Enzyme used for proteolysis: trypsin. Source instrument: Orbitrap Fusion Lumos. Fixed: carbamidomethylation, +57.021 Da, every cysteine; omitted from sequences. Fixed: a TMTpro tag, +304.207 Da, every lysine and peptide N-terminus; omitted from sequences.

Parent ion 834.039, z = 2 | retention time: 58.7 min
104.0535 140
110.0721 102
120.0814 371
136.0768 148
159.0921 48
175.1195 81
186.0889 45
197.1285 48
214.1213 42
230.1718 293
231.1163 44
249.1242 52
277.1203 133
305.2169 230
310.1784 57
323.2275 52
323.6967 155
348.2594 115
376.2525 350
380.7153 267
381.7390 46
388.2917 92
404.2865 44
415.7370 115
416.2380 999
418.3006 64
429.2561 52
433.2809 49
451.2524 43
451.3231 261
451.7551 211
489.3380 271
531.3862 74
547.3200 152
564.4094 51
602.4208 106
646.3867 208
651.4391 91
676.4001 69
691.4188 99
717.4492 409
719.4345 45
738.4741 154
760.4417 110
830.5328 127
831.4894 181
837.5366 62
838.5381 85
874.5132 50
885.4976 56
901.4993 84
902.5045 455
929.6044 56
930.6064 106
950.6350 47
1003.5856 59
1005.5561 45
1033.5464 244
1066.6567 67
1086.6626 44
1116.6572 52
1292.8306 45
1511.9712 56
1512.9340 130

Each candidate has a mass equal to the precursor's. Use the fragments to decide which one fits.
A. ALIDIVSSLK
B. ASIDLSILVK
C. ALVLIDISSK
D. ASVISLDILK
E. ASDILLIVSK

Answer: A

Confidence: 99%
Explained peaks: b(4) 717.4492, b(1) 376.2525, b(2) 489.3380, y(1) 451.3231, whole tag 305.2169, y(4) 738.4741, b(5) 830.5328, a(1) 348.2594, b(3) 602.4208, y(3) 651.4391, y(5) 837.5366, b(6) 929.6044, y(2) 564.4094, y(6) 950.6350